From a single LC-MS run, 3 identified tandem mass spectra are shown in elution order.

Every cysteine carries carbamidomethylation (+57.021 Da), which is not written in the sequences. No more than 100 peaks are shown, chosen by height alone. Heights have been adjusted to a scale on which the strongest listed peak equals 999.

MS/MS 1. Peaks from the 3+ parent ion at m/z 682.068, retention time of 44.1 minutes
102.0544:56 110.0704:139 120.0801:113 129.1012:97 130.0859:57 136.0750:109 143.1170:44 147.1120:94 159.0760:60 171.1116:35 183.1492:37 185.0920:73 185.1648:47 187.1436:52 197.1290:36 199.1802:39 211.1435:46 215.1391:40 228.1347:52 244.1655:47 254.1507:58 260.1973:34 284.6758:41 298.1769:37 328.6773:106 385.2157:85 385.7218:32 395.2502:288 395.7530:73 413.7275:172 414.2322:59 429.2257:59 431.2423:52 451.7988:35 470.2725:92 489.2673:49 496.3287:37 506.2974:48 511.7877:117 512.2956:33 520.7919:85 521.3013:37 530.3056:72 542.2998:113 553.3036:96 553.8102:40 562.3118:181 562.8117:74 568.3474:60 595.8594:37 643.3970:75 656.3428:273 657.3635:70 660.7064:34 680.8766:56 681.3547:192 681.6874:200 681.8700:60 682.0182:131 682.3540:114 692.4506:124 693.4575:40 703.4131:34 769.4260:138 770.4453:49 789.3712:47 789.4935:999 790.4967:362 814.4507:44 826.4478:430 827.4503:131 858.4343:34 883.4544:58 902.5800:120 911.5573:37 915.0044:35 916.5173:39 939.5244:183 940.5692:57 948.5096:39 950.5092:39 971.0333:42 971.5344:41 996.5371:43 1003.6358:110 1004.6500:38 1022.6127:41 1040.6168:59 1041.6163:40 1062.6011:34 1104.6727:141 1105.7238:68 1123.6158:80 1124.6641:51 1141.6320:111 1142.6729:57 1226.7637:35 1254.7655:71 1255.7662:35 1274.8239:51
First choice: RSNAINIGLTTLPPVHVIK picked at isotope +1
Reliability: probable
Cleavages seen: 13 of 18; Precursor neutral mass: 2043.182 Da (M+1 peak); Residues the ladder does not order: R1-A4, P14-V15, H16-V17
Marked peaks:
imm(H): 110.0704
y1-H2O: 129.1012
y1-NH3: 130.0859
internal IG-CO: 143.1170
y1: 147.1120
internal IG: 171.1116
internal LP-CO: 183.1492
internal LT-CO: 187.1436
internal PV: 197.1290
internal LP: 211.1435
internal LT: 215.1391
internal IN: 228.1347
y2: 260.1973
b6^2: 328.6773
b7^2: 385.2157
y7^2: 395.2502
y7^2 isotope: 395.7530
b8^2: 413.7275
b8^2 isotope: 414.2322
b4: 429.2257
y8^2: 451.7988
b9^2: 470.2725
y4: 496.3287
b10-H2O^2: 511.7877
b10^2: 520.7919
internal PPVHV: 530.3056
b5: 542.2998
b11-H2O^2: 562.3118
b11-H2O^2 isotope: 562.8117
b6: 656.3428
y6: 692.4506
y6 isotope: 693.4575
b7: 769.4260
y7: 789.4935
y7 isotope: 790.4967
b8: 826.4478
b8 isotope: 827.4503
y8: 902.5800
b9: 939.5244
y9: 1003.6358
y10: 1104.6727
b11-H2O: 1123.6158
b11: 1141.6320

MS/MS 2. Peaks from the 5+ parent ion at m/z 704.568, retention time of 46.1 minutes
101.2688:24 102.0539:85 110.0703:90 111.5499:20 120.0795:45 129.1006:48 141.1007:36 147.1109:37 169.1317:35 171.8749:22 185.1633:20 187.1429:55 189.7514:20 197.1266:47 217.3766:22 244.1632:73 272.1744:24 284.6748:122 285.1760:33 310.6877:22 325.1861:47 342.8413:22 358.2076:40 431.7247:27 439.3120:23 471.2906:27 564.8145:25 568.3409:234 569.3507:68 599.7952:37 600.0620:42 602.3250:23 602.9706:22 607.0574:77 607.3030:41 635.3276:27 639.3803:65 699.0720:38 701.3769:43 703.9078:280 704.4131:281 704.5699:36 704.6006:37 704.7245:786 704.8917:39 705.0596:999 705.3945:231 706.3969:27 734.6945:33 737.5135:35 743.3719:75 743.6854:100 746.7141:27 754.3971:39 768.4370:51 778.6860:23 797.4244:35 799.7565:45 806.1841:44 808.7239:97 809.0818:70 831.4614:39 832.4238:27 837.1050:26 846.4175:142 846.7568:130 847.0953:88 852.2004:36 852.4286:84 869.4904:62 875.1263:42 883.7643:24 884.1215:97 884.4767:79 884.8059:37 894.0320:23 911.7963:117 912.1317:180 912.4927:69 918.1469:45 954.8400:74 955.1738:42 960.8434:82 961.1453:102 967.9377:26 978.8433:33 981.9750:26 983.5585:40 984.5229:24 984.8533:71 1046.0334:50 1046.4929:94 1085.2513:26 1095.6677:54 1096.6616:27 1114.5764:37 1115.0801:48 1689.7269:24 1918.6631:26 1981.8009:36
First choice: [Acetyl]-IWYHTFYNELRVAPDEHPILLTEAPLNPK
Reliability: probable
Cleavages seen: 9 of 28; Precursor neutral mass: 3517.804 Da; Residues the ladder does not order: I1-I19, T22-E23
Marked peaks:
imm(E): 102.0539
imm(H): 110.0703
imm(F): 120.0795
y1-H2O: 129.1006
y1: 147.1109
y2: 244.1632
y5^2: 284.6748
y5^2 isotope: 285.1760
internal PLN: 325.1861
y3: 358.2076
y4: 471.2906
y5: 568.3409
y6: 639.3803
b19^3: 808.7239
b20^3: 846.4175
b20^3 isotope: 846.7568
b20^3 2nd isotope: 847.0953
y8-NH3: 852.4286
b21^3: 884.1215

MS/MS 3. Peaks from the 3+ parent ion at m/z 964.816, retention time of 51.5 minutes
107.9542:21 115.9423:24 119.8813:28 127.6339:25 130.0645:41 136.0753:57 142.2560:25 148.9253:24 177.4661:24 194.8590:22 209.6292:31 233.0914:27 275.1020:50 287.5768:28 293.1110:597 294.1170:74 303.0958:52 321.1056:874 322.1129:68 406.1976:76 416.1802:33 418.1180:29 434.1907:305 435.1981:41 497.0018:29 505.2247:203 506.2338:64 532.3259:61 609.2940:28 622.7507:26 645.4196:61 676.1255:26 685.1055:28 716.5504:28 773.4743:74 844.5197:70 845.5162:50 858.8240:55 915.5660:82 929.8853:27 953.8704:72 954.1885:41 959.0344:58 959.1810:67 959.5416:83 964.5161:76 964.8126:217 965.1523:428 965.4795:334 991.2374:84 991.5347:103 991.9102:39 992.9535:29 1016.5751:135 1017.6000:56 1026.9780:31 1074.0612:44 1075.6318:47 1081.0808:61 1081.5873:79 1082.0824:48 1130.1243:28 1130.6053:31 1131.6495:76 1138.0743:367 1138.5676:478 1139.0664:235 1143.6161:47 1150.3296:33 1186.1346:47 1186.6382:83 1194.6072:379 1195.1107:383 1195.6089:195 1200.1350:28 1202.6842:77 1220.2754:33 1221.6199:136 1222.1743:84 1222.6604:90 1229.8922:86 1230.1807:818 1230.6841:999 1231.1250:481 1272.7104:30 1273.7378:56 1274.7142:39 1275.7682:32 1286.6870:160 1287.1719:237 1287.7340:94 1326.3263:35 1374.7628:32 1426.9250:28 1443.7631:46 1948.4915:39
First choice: [Acetyl]-DYIALNEDLRSWTAADTAAQITQRK
Reliability: probable
Cleavages seen: 8 of 24; Precursor neutral mass: 2891.426 Da; Residues the ladder does not order: D1-Y2, N6-D8, L9-D16, T17-A19, Q20-I21, T22-K25
Marked peaks:
imm(Y): 136.0753
a2: 293.1110
a2 isotope: 294.1170
b2-H2O: 303.0958
b2: 321.1056
a3: 406.1976
b3-H2O: 416.1802
b3: 434.1907
b3 isotope: 435.1981
b4: 505.2247
y4: 532.3259
y6: 773.4743
y17^2: 959.0344
y17^2 isotope: 959.5416
precursor^3: 964.8126
precursor^3 isotope: 965.1523
precursor^3 2nd isotope: 965.4795
y9: 1016.5751
y20^2: 1138.0743
y20^2 isotope: 1138.5676
y20^2 2nd isotope: 1139.0664
y21^2: 1194.6072
y21^2 isotope: 1195.1107
y21^2 2nd isotope: 1195.6089
y22-NH3^2: 1221.6199
y23^2: 1286.6870

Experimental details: The biological source of the sample is Homo sapiens. For digestion, trypsin was used. Fragmented using HCD.